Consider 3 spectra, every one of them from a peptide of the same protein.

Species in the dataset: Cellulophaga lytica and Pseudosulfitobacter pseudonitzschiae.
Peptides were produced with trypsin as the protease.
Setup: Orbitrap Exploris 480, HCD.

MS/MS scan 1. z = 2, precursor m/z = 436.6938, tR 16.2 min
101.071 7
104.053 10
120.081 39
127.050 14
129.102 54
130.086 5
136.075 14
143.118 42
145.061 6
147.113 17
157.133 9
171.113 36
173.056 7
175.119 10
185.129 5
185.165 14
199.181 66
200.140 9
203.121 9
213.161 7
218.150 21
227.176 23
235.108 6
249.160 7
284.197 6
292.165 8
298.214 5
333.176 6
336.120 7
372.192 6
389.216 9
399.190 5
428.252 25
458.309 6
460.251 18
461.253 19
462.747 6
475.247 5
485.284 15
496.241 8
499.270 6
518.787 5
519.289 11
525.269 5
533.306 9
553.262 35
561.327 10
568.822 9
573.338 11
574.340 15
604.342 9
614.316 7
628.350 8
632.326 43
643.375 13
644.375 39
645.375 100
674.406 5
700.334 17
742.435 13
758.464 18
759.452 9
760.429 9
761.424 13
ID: GDFGYDAK [99%]
Ions assigned: imm(F) (120.081), y1-18 (129.102), y1-17 (130.086), imm(Y) (136.075), a2 (145.061), y1 (147.113), b2 (173.056), y2-18 (200.140), y2 (218.150), y3 (333.176), y4 (496.241), y5 (553.262), y6 (700.334)
Likely co-fragmented peptide: IIAIANQK, charge 2, m/z 435.78; its peaks: b2 (227.176), b3 (298.214), y3 (389.216), y4 (460.251), y5 (573.338), y6 (644.375)

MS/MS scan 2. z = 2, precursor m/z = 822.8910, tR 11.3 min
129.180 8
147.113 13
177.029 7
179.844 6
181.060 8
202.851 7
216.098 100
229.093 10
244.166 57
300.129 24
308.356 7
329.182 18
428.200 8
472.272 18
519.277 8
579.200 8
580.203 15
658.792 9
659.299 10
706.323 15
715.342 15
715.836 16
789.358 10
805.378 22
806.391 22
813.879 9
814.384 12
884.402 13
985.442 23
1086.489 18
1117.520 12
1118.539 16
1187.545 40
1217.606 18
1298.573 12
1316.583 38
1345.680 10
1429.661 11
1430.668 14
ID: SQIETTTSDYDKEK [90%]
Ions assigned: y1 (147.113), b2 (216.098), b3 (329.182), y4 (519.277), y11^2 (658.792), y11^2+i (659.299), y12-18^2 (706.323), y12^2 (715.342), precursor-18^2 (813.879), precursor-17^2 (814.384), y7 (884.402), y8 (985.442), y9 (1086.489), y10 (1187.545), y11-18 (1298.573), y11 (1316.583), y12 (1429.661), y12+i (1430.668)

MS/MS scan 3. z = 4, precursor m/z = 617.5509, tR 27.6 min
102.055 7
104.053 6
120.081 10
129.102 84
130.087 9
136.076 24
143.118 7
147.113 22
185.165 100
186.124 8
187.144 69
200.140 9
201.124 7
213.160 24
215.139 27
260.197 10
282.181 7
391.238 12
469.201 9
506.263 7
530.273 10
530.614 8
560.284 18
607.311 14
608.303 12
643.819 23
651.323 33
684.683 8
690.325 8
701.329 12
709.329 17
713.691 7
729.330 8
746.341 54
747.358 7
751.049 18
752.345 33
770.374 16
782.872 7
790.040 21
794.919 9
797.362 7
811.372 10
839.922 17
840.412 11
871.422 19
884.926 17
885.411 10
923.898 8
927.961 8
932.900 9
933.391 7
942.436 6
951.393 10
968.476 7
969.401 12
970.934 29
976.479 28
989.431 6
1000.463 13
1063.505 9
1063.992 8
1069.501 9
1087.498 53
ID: VIEGKGDFGYDAKSETYTDMLK [99%]
Ions assigned: imm(E) (102.055), imm(M) (104.053), imm(F) (120.081), y1-18 (129.102), y1-17 (130.087), imm(Y) (136.076), y1 (147.113), a2 (185.165), int. GK (186.124), int. AK (200.140), b2 (213.160), y2 (260.197), y3 (391.238), y4 (506.263), y5 (607.311), y10^2 (608.303), y11^2 (643.819), y18^3 (690.325), y12^2 (701.329), y19^3 (709.329), y20^3 (752.345), y6 (770.374), y13^2 (782.872), y21^3 (790.040), y14^2 (811.372), b16-18^2 (840.412), y7 (871.422), y15^2 (884.926), y16^2 (942.436), y17^2 (970.934), y8 (1000.463), y19^2 (1063.505), y9-18 (1069.501), y9 (1087.498)

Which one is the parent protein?
Chaperonin GroEL (groEL, F0RCC5, Cellulophaga lytica).

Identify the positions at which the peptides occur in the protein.
SQIETTTSDYDKEK (351-364), VIEGKGDFGYDAKSETYTDMLK (469-490), GDFGYDAK (474-481).

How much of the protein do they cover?
The sequence coverage is 36 of 544 residues, equal to 7%.